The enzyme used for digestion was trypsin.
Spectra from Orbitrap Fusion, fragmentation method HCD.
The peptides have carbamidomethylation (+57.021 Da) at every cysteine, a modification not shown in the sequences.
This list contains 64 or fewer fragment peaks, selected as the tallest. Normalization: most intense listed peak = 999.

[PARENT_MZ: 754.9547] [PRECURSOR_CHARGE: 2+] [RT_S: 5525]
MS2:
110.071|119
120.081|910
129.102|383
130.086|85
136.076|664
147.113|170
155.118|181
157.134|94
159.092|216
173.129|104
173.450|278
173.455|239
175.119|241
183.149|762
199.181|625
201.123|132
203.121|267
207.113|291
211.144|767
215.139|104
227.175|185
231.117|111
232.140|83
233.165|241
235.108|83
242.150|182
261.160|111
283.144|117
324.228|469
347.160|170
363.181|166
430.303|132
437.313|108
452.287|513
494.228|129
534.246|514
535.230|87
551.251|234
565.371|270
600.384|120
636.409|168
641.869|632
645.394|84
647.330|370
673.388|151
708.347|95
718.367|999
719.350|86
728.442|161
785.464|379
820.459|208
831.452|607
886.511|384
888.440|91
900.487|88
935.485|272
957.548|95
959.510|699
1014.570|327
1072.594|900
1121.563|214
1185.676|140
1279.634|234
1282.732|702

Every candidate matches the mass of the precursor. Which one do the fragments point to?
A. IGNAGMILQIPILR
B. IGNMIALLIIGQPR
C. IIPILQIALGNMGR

C, IIPILQIALGNMGR.

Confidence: very high
Assigned peaks: y1 at 175.119, y2 at 232.140, y3 at 363.181, y5 at 534.246, y6 at 647.330, y7 at 718.367, y8 at 831.452, y9 at 959.510, y10 at 1072.594, y11 at 1185.676, y12 at 1282.732, y12 2+ at 641.869, b2 at 227.175, b3 at 324.228, b4 at 437.313, a2 at 199.181, int(ALG) at 242.150, int(PILQ) at 452.287, int(PILQI) at 565.371, int(PILQIA) at 636.409
Another precursor seems to contribute: VMGTWDFGADLGLK/2 at m/z 755.37, with y1 at 147.113, b2 at 231.117, y4 at 430.303, y7 at 673.388, y8 at 820.459, y9 at 935.485, y10 at 1121.563, y12 at 1279.634